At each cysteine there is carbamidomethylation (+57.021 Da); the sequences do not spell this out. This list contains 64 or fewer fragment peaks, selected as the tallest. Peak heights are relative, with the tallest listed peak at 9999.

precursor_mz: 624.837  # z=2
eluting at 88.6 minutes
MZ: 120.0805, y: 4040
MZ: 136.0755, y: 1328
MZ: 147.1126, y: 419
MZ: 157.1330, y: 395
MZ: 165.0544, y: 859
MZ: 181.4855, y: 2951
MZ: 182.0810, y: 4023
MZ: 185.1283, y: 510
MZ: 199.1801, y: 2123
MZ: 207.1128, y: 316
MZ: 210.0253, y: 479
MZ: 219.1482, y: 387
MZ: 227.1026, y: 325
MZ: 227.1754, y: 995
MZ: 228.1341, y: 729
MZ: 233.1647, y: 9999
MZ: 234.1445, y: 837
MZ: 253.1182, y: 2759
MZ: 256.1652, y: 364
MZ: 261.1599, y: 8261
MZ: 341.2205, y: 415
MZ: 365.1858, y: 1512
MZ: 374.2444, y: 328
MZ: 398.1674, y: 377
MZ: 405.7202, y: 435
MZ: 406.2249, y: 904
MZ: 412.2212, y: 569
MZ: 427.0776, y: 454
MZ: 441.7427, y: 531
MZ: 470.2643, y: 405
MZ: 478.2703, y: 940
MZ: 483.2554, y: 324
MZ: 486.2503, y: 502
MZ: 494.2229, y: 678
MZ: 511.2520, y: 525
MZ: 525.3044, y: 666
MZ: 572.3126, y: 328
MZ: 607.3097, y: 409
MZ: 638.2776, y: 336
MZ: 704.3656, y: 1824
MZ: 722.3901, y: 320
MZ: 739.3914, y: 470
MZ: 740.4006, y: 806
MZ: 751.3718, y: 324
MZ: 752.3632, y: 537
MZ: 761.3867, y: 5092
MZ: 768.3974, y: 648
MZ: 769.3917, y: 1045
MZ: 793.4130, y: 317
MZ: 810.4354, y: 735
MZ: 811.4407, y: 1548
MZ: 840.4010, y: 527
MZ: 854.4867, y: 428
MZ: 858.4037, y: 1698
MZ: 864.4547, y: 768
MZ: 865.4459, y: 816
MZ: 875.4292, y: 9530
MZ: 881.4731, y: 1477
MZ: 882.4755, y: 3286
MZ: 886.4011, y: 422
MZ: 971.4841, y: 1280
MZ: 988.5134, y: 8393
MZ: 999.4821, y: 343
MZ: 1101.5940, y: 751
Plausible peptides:
  FLINGPEIMSK (firm, 99%)
Modified residues: none
Formula: C57H93N13O16S
Calculated monoisotopic mass: 1247.6584 Da
Matched intensity: 63%
Bond coverage: 10 of 10
Species: Homo sapiens
Assignments: 233.1647 a2, 875.4292 y8, 988.5134 y9, 261.1599 b2, 761.3867 y7, 120.0805 imm F, 199.1801 int(LI-28), 704.3656 y6, 858.4037 y8-17, 365.1858 y3, 971.4841 y9-17, 227.1754 int(LI), 478.2703 y4, 234.1445 y2, 1101.5940 y10, 228.1341 int(IN), 486.2503 y9-17(2+), 147.1126 y1, 341.2205 int(LIN), 607.3097 y5, 398.1674 int(NGPE), 374.2444 b3, 227.1026 int(PE)

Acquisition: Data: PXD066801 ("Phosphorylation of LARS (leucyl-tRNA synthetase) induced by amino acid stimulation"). The material is from Homo sapiens. Experimental condition: strain: HEK293T; material: cells; genotype: overexpression of FLAG-tagged LARS; extract: anti-FLAG affinity purification, in-gel digest of LARS band. The digesting enzyme was trypsin. Mass spectrometer: Orbitrap Eclipse.